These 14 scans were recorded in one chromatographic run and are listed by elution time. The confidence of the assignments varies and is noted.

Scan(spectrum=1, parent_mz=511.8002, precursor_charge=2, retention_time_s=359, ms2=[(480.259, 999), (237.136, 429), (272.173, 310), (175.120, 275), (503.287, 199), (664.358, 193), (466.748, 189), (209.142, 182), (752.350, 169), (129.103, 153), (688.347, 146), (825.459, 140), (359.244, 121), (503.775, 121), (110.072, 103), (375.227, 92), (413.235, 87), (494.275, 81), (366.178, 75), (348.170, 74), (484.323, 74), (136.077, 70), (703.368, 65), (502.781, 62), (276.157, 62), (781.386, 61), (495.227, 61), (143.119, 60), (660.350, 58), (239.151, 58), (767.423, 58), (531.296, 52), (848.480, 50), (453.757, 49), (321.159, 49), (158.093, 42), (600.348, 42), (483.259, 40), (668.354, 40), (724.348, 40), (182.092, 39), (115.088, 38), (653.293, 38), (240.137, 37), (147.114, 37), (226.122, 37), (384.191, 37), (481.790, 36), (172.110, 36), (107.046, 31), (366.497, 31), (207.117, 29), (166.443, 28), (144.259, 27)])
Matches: {"VRVHGDLAR": 0.99}
Ion assignments: 110.072 -> immonium H, 158.093 -> y1-NH3, 175.120 -> y1, 239.151 -> b2-NH3, 359.244 -> y3, 453.757 -> y8-NH3^2+, 503.287 -> prec-NH3^2+, 531.296 -> y5, 664.358 -> b6, 668.354 -> y6, 767.423 -> y7, 848.480 -> b8

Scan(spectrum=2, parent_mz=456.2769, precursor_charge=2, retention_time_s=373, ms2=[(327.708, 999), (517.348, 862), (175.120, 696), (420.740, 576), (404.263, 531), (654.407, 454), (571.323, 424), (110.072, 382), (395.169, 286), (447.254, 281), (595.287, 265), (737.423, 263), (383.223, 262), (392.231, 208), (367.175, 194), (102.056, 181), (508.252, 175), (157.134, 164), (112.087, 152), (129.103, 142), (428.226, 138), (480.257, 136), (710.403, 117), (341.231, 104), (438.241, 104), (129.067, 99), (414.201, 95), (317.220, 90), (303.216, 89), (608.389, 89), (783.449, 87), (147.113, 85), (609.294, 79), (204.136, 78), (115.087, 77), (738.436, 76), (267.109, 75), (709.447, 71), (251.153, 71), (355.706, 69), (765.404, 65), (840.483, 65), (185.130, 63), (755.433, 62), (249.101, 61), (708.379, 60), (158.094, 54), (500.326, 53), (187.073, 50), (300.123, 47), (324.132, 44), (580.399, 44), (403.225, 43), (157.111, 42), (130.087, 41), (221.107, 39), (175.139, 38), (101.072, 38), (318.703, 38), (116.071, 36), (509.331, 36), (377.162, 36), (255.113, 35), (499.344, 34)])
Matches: {"AIRPAVER": 0.90}
Ion assignments: 102.056 -> immonium E, 112.087 -> immonium R-NH3, 157.111 -> y1-H2O, 157.134 -> a2, 158.094 -> y1-NH3, 175.120 -> y1, 185.130 -> b2, 341.231 -> b3, 355.706 -> y6-NH3^2+, 403.225 -> y3, 571.323 -> y5, 580.399 -> a6, 608.389 -> b6, 710.403 -> y6-NH3, 737.423 -> b7

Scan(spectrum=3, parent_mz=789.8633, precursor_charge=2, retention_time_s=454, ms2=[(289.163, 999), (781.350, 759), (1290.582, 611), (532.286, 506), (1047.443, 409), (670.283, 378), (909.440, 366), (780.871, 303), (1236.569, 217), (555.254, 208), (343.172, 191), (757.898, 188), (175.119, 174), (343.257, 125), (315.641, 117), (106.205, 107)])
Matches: {"RGEPDDYVDKDNR": 0.99}
Ion assignments: 175.119 -> y1, 289.163 -> y2, 343.172 -> b3, 532.286 -> y4, 555.254 -> b5, 670.283 -> b6, 781.350 -> prec-NH3^2+, 909.440 -> y7, 1047.443 -> b9, 1236.569 -> y10, 1290.582 -> b11

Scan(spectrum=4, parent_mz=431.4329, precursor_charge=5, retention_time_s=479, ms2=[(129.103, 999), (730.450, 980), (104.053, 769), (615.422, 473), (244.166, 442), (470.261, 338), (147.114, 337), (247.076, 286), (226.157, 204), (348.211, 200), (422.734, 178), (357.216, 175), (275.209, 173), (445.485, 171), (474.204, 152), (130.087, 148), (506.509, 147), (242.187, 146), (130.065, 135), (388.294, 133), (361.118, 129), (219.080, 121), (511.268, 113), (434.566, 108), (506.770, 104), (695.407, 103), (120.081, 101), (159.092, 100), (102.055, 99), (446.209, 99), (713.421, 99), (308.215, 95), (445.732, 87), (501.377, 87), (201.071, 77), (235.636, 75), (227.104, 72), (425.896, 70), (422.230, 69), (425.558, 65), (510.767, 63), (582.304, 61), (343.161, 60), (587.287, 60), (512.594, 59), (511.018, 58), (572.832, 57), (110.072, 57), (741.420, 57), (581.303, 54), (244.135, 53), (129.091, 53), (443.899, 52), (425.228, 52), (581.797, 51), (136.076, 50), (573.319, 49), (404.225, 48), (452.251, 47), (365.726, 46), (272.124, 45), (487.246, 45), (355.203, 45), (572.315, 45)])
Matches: {"LKDEKGKDQTWEPKPEPK": 0.90}
Ion assignments: 102.055 -> immonium E, 129.103 -> y1-H2O, 130.087 -> y1-NH3, 147.114 -> y1, 159.092 -> immonium W, 226.157 -> y2-H2O, 235.636 -> y4^2+, 242.187 -> b2, 244.166 -> y2, 348.211 -> y6^2+, 355.203 -> y3-H2O, 357.216 -> b3, 404.225 -> y7-NH3^2+, 443.899 -> b11^3+, 452.251 -> y4-H2O, 470.261 -> y4, 572.315 -> b10^2+, 695.407 -> y6

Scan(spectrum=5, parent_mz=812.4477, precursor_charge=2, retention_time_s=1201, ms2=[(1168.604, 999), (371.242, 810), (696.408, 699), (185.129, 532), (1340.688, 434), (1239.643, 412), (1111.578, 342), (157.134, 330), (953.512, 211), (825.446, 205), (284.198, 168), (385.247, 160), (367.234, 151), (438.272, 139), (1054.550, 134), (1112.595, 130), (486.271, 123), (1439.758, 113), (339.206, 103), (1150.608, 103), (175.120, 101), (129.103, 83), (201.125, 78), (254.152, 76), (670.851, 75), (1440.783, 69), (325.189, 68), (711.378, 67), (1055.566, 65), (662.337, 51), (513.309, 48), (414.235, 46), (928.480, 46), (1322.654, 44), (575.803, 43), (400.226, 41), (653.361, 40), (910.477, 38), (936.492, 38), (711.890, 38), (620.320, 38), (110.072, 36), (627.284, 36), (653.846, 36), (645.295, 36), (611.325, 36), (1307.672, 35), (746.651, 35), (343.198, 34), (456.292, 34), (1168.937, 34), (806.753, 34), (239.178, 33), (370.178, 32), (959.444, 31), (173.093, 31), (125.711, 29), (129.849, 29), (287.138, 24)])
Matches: {"AIVTAGGTQEPIDPVR": 0.99}
Ion assignments: 157.134 -> a2, 173.093 -> internal-TA, 175.120 -> y1, 185.129 -> b2, 201.125 -> internal-VT, 284.198 -> b3, 287.138 -> internal-GTQ, 367.234 -> b4-H2O, 371.242 -> y3, 385.247 -> b4, 438.272 -> b5-H2O, 486.271 -> y4, 513.309 -> b6, 575.803 -> y11-H2O^2+, 611.325 -> y12-H2O^2+, 620.320 -> y12^2+, 653.361 -> b8-H2O, 662.337 -> y13-NH3^2+, 670.851 -> y13^2+, 696.408 -> y6, 711.378 -> y14-H2O^2+, 825.446 -> y7, 910.477 -> b10-H2O, 928.480 -> b10, 936.492 -> y8-NH3, 953.512 -> y8, 1054.550 -> y9, 1111.578 -> y10, 1168.604 -> y11, 1239.643 -> y12, 1340.688 -> y13, 1439.758 -> y14

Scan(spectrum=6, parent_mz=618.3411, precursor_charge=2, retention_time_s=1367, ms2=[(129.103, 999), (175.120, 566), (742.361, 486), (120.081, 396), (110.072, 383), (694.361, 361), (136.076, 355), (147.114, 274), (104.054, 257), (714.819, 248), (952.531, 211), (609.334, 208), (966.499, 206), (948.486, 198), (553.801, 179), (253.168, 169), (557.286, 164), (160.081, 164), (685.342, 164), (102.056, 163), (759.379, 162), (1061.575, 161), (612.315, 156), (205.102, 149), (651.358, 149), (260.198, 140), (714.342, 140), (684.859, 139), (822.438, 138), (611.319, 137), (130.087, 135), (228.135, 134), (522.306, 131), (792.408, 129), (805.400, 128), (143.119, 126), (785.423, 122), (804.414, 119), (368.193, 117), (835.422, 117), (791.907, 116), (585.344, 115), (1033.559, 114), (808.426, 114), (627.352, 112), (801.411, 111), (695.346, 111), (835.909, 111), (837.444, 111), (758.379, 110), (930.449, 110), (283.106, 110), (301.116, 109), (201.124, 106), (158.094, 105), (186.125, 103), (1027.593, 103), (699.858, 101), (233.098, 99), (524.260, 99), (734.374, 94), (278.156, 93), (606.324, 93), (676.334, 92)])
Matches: {"IRESVESFLR": 0.99}
Ion assignments: 102.056 -> immonium E, 120.081 -> immonium F, 158.094 -> y1-NH3, 175.120 -> y1, 253.168 -> b2-NH3, 522.306 -> y4, 585.344 -> b5, 609.334 -> prec-H2O^2+, 651.358 -> y5, 801.411 -> b7, 837.444 -> y7, 948.486 -> b8, 966.499 -> y8, 1061.575 -> b9

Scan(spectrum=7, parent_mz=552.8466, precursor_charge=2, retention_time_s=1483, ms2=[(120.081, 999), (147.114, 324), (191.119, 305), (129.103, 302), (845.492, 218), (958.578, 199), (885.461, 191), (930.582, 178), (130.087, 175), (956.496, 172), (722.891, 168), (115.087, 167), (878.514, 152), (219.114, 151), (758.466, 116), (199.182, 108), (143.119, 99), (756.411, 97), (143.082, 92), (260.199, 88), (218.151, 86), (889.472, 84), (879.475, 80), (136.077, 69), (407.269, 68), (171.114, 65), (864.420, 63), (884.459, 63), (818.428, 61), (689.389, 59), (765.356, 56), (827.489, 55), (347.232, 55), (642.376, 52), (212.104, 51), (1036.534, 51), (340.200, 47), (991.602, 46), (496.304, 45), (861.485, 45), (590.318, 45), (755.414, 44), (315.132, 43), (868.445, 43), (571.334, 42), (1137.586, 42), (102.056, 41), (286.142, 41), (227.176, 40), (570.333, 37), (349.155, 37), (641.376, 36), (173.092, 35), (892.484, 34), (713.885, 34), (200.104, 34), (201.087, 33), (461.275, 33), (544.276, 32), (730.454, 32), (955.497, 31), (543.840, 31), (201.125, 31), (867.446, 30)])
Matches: {"LLFRVESLK": 0.99}
Ion assignments: 102.056 -> immonium E, 120.081 -> immonium F, 129.103 -> y1-H2O, 130.087 -> y1-NH3, 147.114 -> y1, 199.182 -> a2, 201.125 -> internal-SL, 227.176 -> b2, 260.199 -> y2, 347.232 -> y3, 496.304 -> y8^2+, 543.840 -> prec-H2O^2+, 758.466 -> b6, 827.489 -> b7-H2O, 845.492 -> b7, 861.485 -> y7-NH3, 878.514 -> y7, 930.582 -> a8, 958.578 -> b8, 991.602 -> y8
Probably co-isolated: AAGLDPNKPPLTFAEVEKDAK (4+), giving 143.082 -> b2, 200.104 -> b3, 218.151 -> y2, 461.275 -> y4, 590.318 -> y5, 689.389 -> y6, 818.428 -> y7, 889.472 -> y8, 1036.534 -> y9, 1137.586 -> y10

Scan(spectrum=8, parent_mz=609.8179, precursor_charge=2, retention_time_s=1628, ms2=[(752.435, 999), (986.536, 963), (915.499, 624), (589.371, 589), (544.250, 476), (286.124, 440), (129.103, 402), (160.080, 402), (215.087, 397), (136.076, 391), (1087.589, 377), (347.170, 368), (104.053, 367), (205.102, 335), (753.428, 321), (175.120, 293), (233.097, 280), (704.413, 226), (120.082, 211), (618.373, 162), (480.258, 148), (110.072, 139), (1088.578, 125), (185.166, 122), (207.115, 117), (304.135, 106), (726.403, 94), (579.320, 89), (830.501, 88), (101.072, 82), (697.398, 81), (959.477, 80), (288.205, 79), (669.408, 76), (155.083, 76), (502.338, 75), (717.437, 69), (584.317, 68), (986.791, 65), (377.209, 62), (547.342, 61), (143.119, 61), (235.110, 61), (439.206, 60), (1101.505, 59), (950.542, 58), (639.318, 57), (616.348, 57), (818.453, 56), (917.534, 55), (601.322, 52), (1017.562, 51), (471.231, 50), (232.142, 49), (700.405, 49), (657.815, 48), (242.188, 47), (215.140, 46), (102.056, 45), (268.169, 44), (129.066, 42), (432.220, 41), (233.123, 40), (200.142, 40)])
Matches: {"MTAYYSTLLR": 0.99}
Ion assignments: 104.053 -> immonium M, 136.076 -> immonium Y, 175.120 -> y1, 205.102 -> a2, 207.115 -> internal-AY-CO, 215.087 -> b2-H2O, 215.140 -> internal-TL, 233.097 -> b2, 235.110 -> internal-AY, 286.124 -> b3-H2O, 288.205 -> y2, 304.135 -> b3, 502.338 -> y4, 589.371 -> y5, 752.435 -> y6, 915.499 -> y7, 986.536 -> y8, 1087.589 -> y9

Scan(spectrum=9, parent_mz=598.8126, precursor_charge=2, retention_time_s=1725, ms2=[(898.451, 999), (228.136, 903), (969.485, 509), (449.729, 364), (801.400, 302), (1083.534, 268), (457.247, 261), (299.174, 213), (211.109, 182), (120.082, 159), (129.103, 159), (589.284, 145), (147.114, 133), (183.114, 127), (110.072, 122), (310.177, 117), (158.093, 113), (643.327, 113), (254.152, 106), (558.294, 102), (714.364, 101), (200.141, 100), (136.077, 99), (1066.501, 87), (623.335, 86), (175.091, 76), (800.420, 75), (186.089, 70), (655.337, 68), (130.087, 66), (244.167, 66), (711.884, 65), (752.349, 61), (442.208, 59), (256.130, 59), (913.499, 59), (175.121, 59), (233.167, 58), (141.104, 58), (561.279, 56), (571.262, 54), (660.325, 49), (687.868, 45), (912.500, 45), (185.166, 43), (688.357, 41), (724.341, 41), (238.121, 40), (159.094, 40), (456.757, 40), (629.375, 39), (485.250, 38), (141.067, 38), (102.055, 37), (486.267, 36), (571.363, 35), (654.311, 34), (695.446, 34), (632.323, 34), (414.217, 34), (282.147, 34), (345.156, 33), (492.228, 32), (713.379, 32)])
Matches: {"INAPSAWFYK": 0.99}
Ion assignments: 120.082 -> immonium F, 129.103 -> y1-H2O, 130.087 -> y1-NH3, 136.077 -> immonium Y, 147.114 -> y1, 158.093 -> internal-NA-CO, 159.094 -> immonium W, 186.089 -> internal-NA, 200.141 -> a2, 211.109 -> b2-NH3, 228.136 -> b2, 238.121 -> internal-APS-H2O, 256.130 -> internal-APS, 282.147 -> b3-NH3, 299.174 -> b3, 310.177 -> y2, 345.156 -> internal-SAW, 442.208 -> internal-PSAW, 449.729 -> y7^2+, 457.247 -> y3, 485.250 -> y8^2+, 492.228 -> internal-SAWF, 589.284 -> internal-PSAWF, 643.327 -> y4, 714.364 -> y5, 752.349 -> internal-PSAWFY, 801.400 -> y6, 898.451 -> y7, 969.485 -> y8, 1066.501 -> y9-NH3, 1083.534 -> y9

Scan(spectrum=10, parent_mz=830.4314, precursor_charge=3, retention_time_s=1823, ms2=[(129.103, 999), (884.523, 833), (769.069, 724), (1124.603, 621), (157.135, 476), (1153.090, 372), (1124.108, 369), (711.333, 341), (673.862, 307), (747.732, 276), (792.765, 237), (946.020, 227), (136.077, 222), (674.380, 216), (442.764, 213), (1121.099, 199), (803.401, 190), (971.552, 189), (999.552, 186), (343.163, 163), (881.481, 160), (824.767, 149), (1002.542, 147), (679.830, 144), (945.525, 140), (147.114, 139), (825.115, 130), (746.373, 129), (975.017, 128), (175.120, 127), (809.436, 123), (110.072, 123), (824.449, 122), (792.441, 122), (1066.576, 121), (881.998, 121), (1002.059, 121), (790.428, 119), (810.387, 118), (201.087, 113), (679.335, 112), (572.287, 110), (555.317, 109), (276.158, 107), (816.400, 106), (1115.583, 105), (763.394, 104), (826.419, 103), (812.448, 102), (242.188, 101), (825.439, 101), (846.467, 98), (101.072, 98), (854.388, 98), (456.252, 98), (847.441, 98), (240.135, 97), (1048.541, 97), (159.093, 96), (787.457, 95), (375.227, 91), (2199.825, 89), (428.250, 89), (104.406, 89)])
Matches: {"ALPLM(+15.99)WREGEKYDPLSGELIR": 0.90}
Ion assignments: 136.077 -> immonium Y, 157.135 -> a2, 159.093 -> immonium W, 175.120 -> y1, 442.764 -> y8^2+, 674.380 -> y6, 803.401 -> b13^2+, 824.767 -> prec-NH3^3+, 884.523 -> y8, 999.552 -> y9, 1153.090 -> y19^2+

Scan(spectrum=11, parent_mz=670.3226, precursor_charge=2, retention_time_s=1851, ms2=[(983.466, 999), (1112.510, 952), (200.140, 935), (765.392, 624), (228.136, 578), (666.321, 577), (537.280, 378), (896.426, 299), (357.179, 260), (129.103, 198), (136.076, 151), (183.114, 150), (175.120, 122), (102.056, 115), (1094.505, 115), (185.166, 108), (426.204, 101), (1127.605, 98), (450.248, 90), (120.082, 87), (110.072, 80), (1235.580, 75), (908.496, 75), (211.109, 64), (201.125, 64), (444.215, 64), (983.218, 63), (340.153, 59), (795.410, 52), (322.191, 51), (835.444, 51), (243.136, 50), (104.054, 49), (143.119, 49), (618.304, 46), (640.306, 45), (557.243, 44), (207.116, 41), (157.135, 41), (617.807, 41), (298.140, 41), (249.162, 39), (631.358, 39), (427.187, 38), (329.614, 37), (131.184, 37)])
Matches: {"NLESMVESGAFR": 0.99}
Ion assignments: 102.056 -> immonium E, 104.054 -> immonium M, 120.082 -> immonium F, 175.120 -> y1, 200.140 -> a2, 211.109 -> b2-NH3, 228.136 -> b2, 243.136 -> internal-LE, 322.191 -> y2, 340.153 -> b3-NH3, 357.179 -> b3, 426.204 -> b4-H2O, 427.187 -> b4-NH3, 444.215 -> b4, 450.248 -> y4, 537.280 -> y5, 557.243 -> b5-H2O, 666.321 -> y6, 765.392 -> y7, 896.426 -> y8, 983.466 -> y9, 1094.505 -> y10-H2O, 1112.510 -> y10

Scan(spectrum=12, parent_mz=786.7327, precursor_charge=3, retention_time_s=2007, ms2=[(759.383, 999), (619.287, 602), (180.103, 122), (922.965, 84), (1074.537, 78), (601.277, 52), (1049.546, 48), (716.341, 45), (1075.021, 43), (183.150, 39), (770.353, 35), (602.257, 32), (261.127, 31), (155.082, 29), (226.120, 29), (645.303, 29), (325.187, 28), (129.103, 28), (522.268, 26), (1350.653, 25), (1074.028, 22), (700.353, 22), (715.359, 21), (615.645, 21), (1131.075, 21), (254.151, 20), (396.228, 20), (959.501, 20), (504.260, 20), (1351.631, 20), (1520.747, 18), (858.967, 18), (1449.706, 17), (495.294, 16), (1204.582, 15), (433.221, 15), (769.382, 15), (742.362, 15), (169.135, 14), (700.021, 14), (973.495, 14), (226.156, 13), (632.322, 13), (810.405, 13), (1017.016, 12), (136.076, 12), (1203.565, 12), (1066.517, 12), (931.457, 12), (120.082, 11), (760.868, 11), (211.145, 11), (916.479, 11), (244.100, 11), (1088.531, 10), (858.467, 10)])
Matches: {"LM(+15.99)PGVPQVAVFDTAFHQTMPR": 0.90}
Ion assignments: 120.082 -> immonium F, 261.127 -> b2, 504.260 -> y4, 632.322 -> y5, 716.341 -> y12-H2O^2+, 760.868 -> y13^2+, 769.382 -> y6, 810.405 -> y14^2+, 922.965 -> y16^2+, 1049.546 -> y19^2+, 1088.531 -> y9, 1203.565 -> y10, 1350.653 -> y11, 1449.706 -> y12, 1520.747 -> y13

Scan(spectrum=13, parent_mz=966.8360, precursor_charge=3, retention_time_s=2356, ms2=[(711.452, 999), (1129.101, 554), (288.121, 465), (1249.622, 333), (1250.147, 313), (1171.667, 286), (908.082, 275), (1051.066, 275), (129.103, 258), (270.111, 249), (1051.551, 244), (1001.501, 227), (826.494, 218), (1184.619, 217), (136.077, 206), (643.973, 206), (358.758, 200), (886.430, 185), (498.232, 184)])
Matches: {"ATDLNQGVVYGLHTEETLMDPVLLNR": 0.60}
Ion assignments: 136.077 -> immonium Y, 270.111 -> b3-H2O, 288.121 -> b3, 498.232 -> b5-NH3, 711.452 -> y6, 826.494 -> y7, 1171.667 -> y10, 1249.622 -> y22^2+

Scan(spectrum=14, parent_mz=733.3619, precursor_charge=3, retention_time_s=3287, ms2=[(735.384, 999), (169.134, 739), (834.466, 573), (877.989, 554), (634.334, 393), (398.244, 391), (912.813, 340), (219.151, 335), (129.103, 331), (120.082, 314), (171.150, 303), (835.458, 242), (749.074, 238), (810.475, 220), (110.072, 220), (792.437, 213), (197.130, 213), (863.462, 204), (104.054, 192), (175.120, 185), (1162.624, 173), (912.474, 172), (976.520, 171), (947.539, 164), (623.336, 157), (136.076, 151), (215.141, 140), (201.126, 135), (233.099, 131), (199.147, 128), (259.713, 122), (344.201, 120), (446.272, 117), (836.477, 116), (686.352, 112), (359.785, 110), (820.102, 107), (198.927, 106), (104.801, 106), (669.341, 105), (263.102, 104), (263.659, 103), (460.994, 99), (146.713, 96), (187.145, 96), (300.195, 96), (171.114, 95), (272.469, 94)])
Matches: {"VVTMMDDMLNTLVTGMGITR": 0.90}
Ion assignments: 104.054 -> immonium M, 171.150 -> a2, 175.120 -> y1, 199.147 -> b2, 300.195 -> b3, 446.272 -> y4, 634.334 -> y6, 735.384 -> y7, 834.466 -> y8, 947.539 -> y9, 1162.624 -> y11

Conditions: Sample organism: Acididesulfobacillus acetoxydans. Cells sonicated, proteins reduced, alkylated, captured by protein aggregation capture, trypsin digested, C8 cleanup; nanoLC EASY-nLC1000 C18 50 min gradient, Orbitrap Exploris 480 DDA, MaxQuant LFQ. Recorded for this sample: strain: DSM 29876; material: cells; medium: anoxic basal medium with glycerol and yeast extract; time: mid-exponential phase; treatment: nitrate as electron acceptor (20 mM nitrate). Enzyme used for proteolysis: trypsin. Fragmentation by HCD; spectra measured on Orbitrap Exploris 480.